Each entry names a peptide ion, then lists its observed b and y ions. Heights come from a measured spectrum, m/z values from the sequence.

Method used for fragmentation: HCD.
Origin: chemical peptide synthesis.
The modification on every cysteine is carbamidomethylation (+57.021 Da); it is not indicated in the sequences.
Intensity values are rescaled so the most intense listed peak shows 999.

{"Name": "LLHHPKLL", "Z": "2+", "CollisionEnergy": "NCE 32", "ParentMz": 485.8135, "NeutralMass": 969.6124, "x": [132.102,227.175,245.186,251.150,304.200,363.724,364.234,372.729,373.281,420.266,429.271,470.334,501.293,607.393,726.441,744.452,839.525,857.536], "intensity": [160,130,400,180,60,500,999,569,200,330,220,699,519,300,180,310,40,100], "ann": ["y1","b2","y2","b4++","y5++","b6++","b3","y6++","y3","b7++","y7++","y4","b4","y5","b6","y6","b7","y7"]}

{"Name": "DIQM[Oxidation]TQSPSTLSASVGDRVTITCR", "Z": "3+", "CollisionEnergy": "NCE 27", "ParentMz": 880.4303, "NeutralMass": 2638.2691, "x": [175.119,229.118,357.177,504.212,605.260,632.327,667.846,711.362,733.319,767.904,818.428,820.351,861.944,910.470,953.986,1018.016,1068.539,1142.057,1206.086,1218.567], "intensity": [30,91,166,136,61,15,30,76,45,30,45,61,45,999,848,454,515,333,45,15], "ann": ["y1","b2","b3","b4","b5","y11++","y12++","y13++","b6","y14++","y15++","b7","y16++","y17++","y18++","y19++","y20++","y21++","y22++","b11"]}

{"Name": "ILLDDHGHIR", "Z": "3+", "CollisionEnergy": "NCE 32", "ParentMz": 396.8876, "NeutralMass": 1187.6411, "x": [175.119,227.175,241.645,288.203,310.175,367.688,425.202,425.262,481.744,482.283,538.286,619.342,734.369,849.396,962.480], "intensity": [90,50,10,290,519,170,500,110,999,300,300,90,40,40,70], "ann": ["y1","b2","y4++","y2","y5++","y6++","y7++","y3","y8++","y4","y9++","y5","y6","y7","y8"]}

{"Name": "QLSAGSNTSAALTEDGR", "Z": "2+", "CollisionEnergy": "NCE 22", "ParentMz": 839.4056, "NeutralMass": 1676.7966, "x": [175.119,232.140,242.150,329.182,347.167,400.219,457.241,476.210,544.273,577.258,639.800,658.315,675.318,690.342,718.834,759.363,761.379,775.376,832.416,846.395,917.432,919.448,988.469,1020.496,1101.553,1134.539,1202.601,1221.571,1278.592,1331.644,1349.629,1436.661,1446.671], "intensity": [70,330,699,230,240,180,80,410,70,999,80,100,210,649,699,80,759,140,460,90,100,629,110,430,190,490,70,280,639,40,380,829,70], "ann": ["y1","y2","b2","b3","y3","b4","b5","y4","b6","y5","y13++","b7","y14++","y6","y15++","b8","y7","y16++","y8","b9","b10","y9","b11","y10","b12","y11","b13","y12","y13","b14","y14","y15","b15"]}

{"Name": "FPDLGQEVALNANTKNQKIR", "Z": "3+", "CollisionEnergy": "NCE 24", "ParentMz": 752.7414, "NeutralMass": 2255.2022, "x": [175.119,245.128,360.155,393.751,416.298,444.275,473.239,501.296,530.261,536.815,544.357,650.378,658.399,685.897,735.431,786.494,787.362,799.952,863.982,886.430,892.492,949.034,957.468,1001.585,1006.548,1041.553,1055.074,1070.552,1072.622,1186.665], "intensity": [118,118,255,20,20,20,157,39,59,59,39,98,78,216,274,59,59,314,196,78,999,353,59,59,608,78,137,39,59,78], "ann": ["y1","b2","b3","y6++","y3","y7++","b4","y8++","b5","y9++","y4","y11++","y5","y12++","y13++","y6","b7","y14++","y15++","b8","y16++","y17++","b9","y8","y18++","b19++","y19++","b10","y9","y10"]}

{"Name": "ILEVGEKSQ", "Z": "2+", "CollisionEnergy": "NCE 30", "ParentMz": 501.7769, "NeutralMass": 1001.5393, "x": [147.076,227.175,234.108,274.637,324.172,356.218,362.203,388.693,445.235,455.286,491.246,548.267,647.336,776.378,856.477,889.463], "intensity": [40,939,50,30,20,450,240,20,50,40,80,839,679,999,20,250], "ann": ["y1","b2","y2","y5++","y6++","b3","y3","y7++","y8++","b4","y4","y5","y6","y7","b8","y8"]}

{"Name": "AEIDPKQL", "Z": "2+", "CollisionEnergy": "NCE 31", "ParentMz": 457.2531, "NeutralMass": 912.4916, "x": [132.102,201.087,243.158,260.160,314.171,388.255,429.198,485.308,600.335,713.419,782.404,842.462], "intensity": [60,689,20,210,20,140,30,999,120,110,50,10], "ann": ["y1","b2","y4++","y2","b3","y3","b4","y4","y5","y6","b7","y7"]}

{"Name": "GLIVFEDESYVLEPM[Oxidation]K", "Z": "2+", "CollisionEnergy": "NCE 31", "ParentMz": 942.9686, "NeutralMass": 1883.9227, "x": [147.113,171.113,284.197,294.148,383.265,391.201,520.244,530.334,633.328,659.376,732.396,895.459,903.446,982.491,990.478,1111.534,1226.561,1252.610,1355.604,1502.672,1601.740], "intensity": [20,100,709,60,150,999,160,30,160,20,80,60,10,80,10,60,110,10,120,190,60], "ann": ["y1","b2","b3","y2","b4","y3","y4","b5","y5","b6","y6","y7","b8","y8","b9","y9","y10","b11","y11","y12","y13"]}

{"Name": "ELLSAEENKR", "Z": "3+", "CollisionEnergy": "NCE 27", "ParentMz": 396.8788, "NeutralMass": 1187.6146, "x": [175.119,209.132,243.134,273.653,303.214,338.175,373.693,417.209,473.751,546.299,675.342,746.379,833.411], "intensity": [40,10,30,10,20,90,300,999,310,130,180,100,80], "ann": ["y1","y3++","b2","y4++","y2","y5++","y6++","y7++","y8++","y4","y5","y6","y7"]}

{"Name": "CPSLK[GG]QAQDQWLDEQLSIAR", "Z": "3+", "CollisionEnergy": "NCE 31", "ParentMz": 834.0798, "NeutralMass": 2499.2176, "x": [175.119,246.156,258.091,345.123,359.240,446.272,458.207,514.253,559.356,571.767,635.796,687.415,700.345,728.836,785.378,816.457,828.403,899.440,931.484,1027.499,1044.568,1142.526,1230.648,1270.584,1358.706,1456.664,1473.733], "intensity": [120,110,70,120,50,230,70,20,180,60,50,200,100,50,50,370,90,80,999,70,759,30,350,60,60,30,70], "ann": ["y1","y2","b2","b3","y3","y4","b4","b8++","y5","b9++","b10++","y6","b5","b11++","b12++","y7","b6","b7","y8","b8","y9","b9","y10","b10","y11","b11","y12"]}

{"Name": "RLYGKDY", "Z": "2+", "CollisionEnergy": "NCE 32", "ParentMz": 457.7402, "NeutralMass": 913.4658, "x": [182.081,270.192,297.108,309.690,367.203,433.256,482.225,490.277,618.372,645.288,733.399], "intensity": [450,90,310,60,999,200,40,569,759,20,370], "ann": ["y1","b2","y2","b5++","b6++","b3","y4","b4","b5","y5","b6"]}

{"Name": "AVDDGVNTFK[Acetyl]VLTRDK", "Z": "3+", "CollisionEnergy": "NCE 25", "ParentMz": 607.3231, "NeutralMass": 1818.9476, "x": [171.113,286.140,632.356,681.891,710.401,767.915,825.428,874.963], "intensity": [100,20,50,20,100,130,999,30], "ann": ["b2","b3","y10++","y11++","y12++","y13++","y14++","y15++"]}

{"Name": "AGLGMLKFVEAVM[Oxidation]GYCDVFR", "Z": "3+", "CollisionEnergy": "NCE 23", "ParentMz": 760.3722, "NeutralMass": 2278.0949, "x": [175.119,242.150,299.171,322.187,348.660,421.256,458.703,523.789,532.220,536.283,543.296,559.307,581.755,608.842,617.273,671.391,681.794,682.359,696.313,710.870,792.402,804.863,818.459,859.377,868.910,916.398,929.930,979.465,1019.483,1046.570,1063.434,1117.607,1162.502,1216.676,1233.539,1363.711], "intensity": [68,45,34,114,11,34,45,114,556,125,91,443,250,284,102,45,45,295,318,114,34,11,45,159,57,999,34,34,136,182,670,352,68,250,11,23], "ann": ["y1","b3","b4","y2","y5++","y3","y7++","b10++","y8++","y4","b6","b11++","y9++","b12++","y10++","b7","y11++","b13++","y5","b14++","b15++","y13++","b8","y6","y14++","y7","b17++","b18++","y17++","b10","y8","b11","y9","b12","y10","b13"]}

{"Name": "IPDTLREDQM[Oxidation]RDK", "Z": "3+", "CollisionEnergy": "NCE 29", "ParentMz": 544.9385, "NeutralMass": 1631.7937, "x": [211.144,347.171,603.798,654.322,693.335,711.836,760.362], "intensity": [42,21,21,125,21,312,999], "ann": ["b2","y5++","y9++","y10++","y5","y11++","y12++"]}